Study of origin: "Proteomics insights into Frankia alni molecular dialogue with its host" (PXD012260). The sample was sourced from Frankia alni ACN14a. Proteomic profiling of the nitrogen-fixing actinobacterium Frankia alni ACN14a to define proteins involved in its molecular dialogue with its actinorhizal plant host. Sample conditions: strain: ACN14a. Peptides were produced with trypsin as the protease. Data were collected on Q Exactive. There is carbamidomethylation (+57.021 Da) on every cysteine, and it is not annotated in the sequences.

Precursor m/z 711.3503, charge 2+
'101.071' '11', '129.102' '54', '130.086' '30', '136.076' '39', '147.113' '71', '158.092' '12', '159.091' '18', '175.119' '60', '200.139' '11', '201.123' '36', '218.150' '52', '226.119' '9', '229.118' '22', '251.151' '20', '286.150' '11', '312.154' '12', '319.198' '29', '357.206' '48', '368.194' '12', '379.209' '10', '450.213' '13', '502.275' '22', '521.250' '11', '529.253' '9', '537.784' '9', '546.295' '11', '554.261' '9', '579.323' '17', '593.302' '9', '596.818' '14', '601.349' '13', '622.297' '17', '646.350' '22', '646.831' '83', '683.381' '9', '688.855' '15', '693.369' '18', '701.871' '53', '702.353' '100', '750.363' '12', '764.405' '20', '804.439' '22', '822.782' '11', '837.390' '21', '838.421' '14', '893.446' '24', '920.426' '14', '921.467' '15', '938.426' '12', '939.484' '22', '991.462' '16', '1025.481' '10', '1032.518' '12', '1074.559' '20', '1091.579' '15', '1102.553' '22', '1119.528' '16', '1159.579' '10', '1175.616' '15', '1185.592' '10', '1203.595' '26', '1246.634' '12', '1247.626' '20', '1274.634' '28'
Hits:
  EGWREYVAQQR (firm, 99%)
Elemental formula: C62H92N20O19 | Calculated mass: 1420.6848 Da | Matched intensity: 35% | Bonds covered: 8 of 10 | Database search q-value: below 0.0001 | Protein's organism: Frankia alni | Order not fixed by the main ion series: G2-R4
Fragment annotation: {"prec-H2O²⁺": 702.353, "y10²⁺": 646.831, "y1": 175.119, "imm(Y)": 136.076, "y10-H2O": 1274.634, "y7": 893.446, "y4": 502.275, "y6": 764.405, "imm(W)": 159.091, "b9": 1119.528, "b8": 991.462, "b7": 920.426, "y5": 601.349, "y1-NH3": 158.092, "y8-NH3": 1032.518, "y2-NH3": 286.150, "imm(Q)": 101.071, "b4": 529.253}